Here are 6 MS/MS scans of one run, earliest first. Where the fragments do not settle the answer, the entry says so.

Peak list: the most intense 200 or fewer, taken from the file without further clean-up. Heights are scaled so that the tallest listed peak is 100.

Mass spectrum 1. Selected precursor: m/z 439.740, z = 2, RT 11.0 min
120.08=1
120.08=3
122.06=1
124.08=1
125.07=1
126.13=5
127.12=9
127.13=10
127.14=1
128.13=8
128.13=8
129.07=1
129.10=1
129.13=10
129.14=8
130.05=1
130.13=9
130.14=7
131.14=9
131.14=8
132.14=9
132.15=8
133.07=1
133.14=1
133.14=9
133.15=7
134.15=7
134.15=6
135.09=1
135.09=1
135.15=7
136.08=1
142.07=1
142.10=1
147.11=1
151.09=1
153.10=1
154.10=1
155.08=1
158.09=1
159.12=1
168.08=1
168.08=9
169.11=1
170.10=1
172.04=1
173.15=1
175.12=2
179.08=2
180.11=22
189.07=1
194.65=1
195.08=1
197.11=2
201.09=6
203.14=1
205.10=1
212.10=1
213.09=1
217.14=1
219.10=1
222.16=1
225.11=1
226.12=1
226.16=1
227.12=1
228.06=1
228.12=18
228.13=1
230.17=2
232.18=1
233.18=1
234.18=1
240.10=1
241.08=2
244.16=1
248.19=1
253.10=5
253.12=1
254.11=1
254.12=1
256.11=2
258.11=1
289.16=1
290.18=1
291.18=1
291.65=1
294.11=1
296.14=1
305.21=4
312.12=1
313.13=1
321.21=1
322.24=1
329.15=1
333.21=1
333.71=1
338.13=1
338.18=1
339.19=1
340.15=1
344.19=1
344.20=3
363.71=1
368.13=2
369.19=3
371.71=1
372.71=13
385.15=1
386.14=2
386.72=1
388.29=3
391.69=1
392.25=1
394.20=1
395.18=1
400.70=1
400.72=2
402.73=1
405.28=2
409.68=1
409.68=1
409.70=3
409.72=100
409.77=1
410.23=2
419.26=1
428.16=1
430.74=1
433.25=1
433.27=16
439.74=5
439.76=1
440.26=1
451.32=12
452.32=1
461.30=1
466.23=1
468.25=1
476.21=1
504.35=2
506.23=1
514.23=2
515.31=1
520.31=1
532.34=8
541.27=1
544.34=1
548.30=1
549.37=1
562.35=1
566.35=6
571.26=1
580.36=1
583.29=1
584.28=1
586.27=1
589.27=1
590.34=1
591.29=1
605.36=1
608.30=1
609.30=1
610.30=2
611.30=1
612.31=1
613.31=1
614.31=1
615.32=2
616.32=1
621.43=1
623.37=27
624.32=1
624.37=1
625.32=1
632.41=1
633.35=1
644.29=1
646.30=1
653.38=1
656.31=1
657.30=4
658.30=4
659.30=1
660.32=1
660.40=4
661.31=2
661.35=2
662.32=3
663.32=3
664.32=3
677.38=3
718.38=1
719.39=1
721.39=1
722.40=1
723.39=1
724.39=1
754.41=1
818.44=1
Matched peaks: no assignments
Assignment: unknown

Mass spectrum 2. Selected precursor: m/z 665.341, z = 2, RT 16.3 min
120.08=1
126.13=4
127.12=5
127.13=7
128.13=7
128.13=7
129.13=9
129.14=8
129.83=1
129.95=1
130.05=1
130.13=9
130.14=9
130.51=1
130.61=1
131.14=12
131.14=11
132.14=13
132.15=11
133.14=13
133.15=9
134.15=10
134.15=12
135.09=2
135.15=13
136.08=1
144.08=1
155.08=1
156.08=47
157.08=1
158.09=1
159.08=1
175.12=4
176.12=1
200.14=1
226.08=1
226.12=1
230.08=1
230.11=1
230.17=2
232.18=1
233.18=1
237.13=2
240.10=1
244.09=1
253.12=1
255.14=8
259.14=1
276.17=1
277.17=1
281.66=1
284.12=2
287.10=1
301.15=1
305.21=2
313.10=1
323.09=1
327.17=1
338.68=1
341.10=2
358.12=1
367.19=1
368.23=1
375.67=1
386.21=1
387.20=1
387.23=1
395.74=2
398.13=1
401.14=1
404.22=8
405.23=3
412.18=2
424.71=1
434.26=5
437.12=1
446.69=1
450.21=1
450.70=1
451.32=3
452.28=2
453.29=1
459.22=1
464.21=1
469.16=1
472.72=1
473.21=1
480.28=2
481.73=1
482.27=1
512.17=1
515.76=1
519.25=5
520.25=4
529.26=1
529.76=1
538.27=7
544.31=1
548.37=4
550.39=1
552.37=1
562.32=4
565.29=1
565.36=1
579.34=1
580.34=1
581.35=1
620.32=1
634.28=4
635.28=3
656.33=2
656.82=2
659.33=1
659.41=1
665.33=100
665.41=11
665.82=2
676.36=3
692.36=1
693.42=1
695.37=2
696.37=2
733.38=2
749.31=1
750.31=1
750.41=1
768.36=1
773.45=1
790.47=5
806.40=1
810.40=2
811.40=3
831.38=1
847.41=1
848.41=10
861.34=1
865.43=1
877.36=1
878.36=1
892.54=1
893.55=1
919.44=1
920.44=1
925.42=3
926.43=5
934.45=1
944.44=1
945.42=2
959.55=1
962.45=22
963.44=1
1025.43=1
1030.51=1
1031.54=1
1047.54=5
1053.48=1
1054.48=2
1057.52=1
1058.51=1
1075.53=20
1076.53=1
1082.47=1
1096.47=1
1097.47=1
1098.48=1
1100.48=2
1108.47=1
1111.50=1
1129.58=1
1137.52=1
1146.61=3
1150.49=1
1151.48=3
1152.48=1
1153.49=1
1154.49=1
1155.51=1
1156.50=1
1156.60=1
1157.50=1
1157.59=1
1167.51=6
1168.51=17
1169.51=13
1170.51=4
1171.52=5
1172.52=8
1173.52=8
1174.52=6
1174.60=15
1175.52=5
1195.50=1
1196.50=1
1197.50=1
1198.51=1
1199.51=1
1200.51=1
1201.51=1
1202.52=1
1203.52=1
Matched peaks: no assignments
Assignment: unassigned

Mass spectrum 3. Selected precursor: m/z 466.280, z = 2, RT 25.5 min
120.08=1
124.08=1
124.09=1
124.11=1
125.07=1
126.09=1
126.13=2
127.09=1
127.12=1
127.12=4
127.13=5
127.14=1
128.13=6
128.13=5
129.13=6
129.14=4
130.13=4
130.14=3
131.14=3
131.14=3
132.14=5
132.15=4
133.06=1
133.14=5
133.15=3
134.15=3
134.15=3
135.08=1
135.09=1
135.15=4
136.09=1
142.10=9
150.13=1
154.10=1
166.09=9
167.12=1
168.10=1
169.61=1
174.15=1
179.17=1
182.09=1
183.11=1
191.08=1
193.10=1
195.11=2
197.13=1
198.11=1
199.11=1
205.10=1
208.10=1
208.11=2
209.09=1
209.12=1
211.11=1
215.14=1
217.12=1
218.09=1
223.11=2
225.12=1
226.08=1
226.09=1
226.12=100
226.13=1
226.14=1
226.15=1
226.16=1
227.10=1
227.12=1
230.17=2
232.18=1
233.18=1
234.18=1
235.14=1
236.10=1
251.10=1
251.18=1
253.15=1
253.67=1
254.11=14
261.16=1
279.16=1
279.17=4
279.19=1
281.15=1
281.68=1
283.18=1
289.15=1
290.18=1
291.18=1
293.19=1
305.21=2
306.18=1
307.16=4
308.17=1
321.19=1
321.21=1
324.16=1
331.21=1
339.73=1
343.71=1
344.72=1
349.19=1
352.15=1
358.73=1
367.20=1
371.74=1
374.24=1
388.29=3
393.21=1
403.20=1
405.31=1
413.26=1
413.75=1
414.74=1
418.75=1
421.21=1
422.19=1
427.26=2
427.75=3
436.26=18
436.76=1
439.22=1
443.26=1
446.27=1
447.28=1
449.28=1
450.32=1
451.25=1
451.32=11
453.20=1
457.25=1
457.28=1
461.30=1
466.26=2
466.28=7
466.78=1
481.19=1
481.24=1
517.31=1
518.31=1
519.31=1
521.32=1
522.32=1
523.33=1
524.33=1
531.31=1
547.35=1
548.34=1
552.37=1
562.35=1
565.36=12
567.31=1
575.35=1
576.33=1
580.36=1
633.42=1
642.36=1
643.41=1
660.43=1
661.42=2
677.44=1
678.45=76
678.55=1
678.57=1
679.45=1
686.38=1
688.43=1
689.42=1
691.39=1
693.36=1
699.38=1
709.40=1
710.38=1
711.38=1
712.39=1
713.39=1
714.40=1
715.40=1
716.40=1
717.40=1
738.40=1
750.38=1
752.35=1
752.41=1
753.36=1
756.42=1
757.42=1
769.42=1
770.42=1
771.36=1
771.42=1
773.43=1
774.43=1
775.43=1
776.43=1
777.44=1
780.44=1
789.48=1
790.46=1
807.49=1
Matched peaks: no assignments
Assignment: no peptide assigned

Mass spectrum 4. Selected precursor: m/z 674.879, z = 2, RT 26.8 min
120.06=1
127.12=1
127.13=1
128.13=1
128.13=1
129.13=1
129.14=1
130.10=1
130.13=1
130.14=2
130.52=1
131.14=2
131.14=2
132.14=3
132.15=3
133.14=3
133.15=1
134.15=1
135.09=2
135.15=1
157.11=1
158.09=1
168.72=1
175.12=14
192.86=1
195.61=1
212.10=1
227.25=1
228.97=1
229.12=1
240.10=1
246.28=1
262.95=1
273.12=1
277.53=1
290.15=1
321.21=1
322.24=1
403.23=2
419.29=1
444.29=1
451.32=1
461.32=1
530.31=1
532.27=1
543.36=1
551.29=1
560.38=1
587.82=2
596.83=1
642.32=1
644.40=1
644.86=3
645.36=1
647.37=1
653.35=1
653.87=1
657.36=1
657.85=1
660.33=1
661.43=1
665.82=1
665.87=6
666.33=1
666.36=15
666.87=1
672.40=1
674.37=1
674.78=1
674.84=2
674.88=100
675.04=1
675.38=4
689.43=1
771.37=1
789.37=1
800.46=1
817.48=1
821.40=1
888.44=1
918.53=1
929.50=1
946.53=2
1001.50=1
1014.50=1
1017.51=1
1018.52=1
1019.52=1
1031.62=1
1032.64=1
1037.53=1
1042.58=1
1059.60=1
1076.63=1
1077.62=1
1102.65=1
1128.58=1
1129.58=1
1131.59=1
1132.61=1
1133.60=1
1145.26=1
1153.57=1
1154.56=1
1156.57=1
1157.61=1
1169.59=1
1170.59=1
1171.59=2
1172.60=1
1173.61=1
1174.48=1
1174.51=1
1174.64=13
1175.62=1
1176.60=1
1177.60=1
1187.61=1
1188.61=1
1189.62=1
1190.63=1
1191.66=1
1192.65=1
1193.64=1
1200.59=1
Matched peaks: y1 175.12; y2 290.15; y3 403.23; y4 532.27; y5 660.33; y6 789.37; y7 888.44; b1 461.32; b2 560.38; b3 689.43; b4 817.48; b5 946.53; b6 1059.60; b6(2+) 530.31; b7 1174.64; b7(2+) 587.82; y1-H2O 157.11; y1-NH3 158.09; y2-NH3 273.12; y5-H2O 642.32; y6-H2O 771.37; b2-NH3 543.36; b3-NH3 672.40; b4-NH3 800.46; b5-NH3 929.50; b6-NH3 1042.58; b7-NH3 1157.61; a3 661.43; a5 918.53; a6 1031.62; precursor-H2O(2+) 665.87; precursor-NH3(2+) 666.36; precursor(2+) 674.88; VE internal 229.12; reporter ion 127.12; reporter ion 127.13; reporter ion 128.13; reporter ion 128.13; reporter ion 129.13; reporter ion 129.14; reporter ion 130.13; reporter ion 130.14; reporter ion 131.14; reporter ion 131.14; reporter ion 132.14; reporter ion 132.15; reporter ion 133.14; reporter ion 133.15; reporter ion 134.15; reporter ion 135.15; precursor-NH3(2+) 13C 666.87; precursor(2+) 13C 675.38
Assignment: [+304.2071]-RVEQELDR, probability 99%
Modifications: a TMTpro tag on the N-terminus
Molecular formula: C50[13C]7H98N16[15N]2O19
Monoisotopic mass: 1347.7431 Da

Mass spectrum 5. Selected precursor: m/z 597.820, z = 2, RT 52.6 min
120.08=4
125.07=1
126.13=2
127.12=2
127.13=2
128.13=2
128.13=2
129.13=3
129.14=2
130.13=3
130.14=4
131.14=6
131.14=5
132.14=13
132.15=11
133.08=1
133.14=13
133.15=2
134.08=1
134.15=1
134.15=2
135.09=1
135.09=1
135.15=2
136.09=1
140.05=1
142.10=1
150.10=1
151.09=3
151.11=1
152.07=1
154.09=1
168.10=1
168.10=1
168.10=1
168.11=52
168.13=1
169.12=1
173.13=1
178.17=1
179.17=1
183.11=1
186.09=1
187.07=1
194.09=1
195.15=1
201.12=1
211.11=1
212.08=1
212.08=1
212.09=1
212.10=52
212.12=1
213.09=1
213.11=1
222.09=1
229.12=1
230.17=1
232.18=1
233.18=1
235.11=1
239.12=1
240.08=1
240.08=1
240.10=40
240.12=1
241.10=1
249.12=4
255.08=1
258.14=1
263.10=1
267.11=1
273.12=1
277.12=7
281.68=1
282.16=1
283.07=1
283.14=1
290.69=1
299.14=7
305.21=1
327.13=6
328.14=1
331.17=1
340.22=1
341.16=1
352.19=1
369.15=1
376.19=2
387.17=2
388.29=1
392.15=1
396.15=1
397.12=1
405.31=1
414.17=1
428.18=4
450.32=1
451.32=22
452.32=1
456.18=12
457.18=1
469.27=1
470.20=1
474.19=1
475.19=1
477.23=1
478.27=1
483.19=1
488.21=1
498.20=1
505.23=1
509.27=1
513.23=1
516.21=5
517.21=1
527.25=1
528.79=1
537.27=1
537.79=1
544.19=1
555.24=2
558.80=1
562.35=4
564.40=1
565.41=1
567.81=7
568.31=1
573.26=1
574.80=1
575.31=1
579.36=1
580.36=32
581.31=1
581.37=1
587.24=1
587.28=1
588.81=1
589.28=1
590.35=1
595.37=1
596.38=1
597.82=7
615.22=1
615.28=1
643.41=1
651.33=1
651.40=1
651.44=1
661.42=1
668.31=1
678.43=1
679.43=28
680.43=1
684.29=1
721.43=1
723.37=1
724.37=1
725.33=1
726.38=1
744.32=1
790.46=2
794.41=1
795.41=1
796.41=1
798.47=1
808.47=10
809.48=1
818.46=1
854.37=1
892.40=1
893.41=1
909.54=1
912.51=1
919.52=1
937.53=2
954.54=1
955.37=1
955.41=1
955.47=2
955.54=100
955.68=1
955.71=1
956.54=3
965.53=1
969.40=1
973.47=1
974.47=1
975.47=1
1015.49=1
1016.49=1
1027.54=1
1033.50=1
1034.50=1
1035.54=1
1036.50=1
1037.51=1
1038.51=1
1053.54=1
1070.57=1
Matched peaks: y1 451.32; y2 580.36; y3 679.43; y4 808.47; b2 273.12; b3 387.17; b4 516.21; b5 615.28; b6 744.32; y2-H2O 562.35; y3-H2O 661.42; y4-H2O 790.46; y6-H2O 1035.54; b3-H2O 369.15; b4-H2O 498.20; a4 488.21; a5 587.28; precursor-H2O(2+) 588.81; precursor(2+) 597.82; cleaved tag 305.21; reporter ion 126.13; reporter ion 127.12; reporter ion 127.13; reporter ion 128.13; reporter ion 128.13; reporter ion 129.13; reporter ion 129.14; reporter ion 130.13; reporter ion 130.14; reporter ion 131.14; reporter ion 131.14; reporter ion 132.14; reporter ion 132.15; reporter ion 133.14; reporter ion 133.15; reporter ion 134.15; reporter ion 134.15; reporter ion 135.15; y1 13C 452.32; b4 13C 517.21; y2 13C 581.37; y3 13C 680.43; y4 13C 809.48
Assignment: [+42.0106]-VMNEVEK[+304.2071], probability 75%

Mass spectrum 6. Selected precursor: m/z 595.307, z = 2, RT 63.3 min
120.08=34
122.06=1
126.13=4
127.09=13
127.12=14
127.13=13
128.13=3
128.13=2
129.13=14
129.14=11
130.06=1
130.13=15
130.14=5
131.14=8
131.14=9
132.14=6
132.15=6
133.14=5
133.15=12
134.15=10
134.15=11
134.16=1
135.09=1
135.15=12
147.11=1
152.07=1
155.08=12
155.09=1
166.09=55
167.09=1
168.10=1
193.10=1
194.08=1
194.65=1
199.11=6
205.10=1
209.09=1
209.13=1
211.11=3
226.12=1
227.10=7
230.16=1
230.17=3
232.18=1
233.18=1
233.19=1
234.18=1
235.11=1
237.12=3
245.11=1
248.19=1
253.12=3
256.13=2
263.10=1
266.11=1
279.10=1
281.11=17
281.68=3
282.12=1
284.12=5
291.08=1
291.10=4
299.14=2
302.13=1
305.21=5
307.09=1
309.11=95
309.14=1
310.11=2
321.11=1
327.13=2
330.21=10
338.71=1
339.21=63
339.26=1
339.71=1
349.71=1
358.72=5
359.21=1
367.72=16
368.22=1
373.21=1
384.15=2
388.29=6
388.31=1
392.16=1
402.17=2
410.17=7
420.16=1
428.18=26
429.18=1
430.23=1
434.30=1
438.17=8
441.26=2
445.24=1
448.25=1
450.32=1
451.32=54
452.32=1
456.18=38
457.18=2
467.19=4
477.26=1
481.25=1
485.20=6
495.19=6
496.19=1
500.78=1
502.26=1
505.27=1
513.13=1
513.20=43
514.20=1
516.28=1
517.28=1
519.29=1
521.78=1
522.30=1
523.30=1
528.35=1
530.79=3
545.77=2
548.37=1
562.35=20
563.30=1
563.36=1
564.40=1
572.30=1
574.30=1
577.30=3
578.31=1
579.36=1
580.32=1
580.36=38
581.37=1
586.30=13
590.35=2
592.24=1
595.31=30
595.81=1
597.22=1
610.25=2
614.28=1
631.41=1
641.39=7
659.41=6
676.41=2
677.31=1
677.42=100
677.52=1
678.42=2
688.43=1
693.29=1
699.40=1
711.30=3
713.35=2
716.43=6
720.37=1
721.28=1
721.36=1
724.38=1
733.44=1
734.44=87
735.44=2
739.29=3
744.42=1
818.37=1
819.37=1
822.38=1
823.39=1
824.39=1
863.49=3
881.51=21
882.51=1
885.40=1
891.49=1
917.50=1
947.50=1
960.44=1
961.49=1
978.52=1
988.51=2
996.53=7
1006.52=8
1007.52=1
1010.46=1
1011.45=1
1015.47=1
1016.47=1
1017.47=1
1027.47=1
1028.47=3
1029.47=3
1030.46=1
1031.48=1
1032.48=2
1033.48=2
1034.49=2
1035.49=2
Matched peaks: no assignments
Assignment: none found

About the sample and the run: Material from Mus musculus was analysed. Sample details: extract: streptavidin-enriched biotinylated proteins; fraction: fraction 1. Digested with trypsin. Fragmented by HCD.